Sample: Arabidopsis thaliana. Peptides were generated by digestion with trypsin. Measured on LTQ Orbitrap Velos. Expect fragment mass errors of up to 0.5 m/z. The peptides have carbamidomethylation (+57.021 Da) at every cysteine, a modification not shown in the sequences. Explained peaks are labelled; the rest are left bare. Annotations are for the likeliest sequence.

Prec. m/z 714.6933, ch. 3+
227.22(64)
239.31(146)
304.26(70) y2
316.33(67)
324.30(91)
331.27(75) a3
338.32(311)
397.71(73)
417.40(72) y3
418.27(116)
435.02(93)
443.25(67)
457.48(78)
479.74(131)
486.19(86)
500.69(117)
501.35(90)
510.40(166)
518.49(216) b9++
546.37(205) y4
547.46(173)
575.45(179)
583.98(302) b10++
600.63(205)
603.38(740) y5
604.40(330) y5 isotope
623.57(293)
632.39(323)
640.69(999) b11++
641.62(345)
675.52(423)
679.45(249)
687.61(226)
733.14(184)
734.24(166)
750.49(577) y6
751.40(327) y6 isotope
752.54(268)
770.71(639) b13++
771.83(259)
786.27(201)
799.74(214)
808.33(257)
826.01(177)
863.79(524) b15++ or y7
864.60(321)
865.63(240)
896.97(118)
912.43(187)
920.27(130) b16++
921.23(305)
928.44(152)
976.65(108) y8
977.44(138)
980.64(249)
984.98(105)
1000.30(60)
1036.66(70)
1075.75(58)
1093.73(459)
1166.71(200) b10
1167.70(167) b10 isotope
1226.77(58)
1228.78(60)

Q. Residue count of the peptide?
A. Length: 18 residues.

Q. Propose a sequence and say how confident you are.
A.
1. NDEQILHNAMILFGEIER, 99%

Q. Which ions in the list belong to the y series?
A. y2, y3, y4, y5, y6 and y8.

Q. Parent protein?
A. Flowering time control protein FPA (FPA, Q8LPQ9), residues 220 to 237 (not unique: other genes encoding it, 4).

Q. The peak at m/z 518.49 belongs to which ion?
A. For m/z 518.49, the assignment is b9++: the first 9 residues (NDEQILHNA), charge 2+.

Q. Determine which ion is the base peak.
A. The peak at m/z 640.69 comes from b11++, that is, the first 11 residues (NDEQILHNAMI), charge 2+.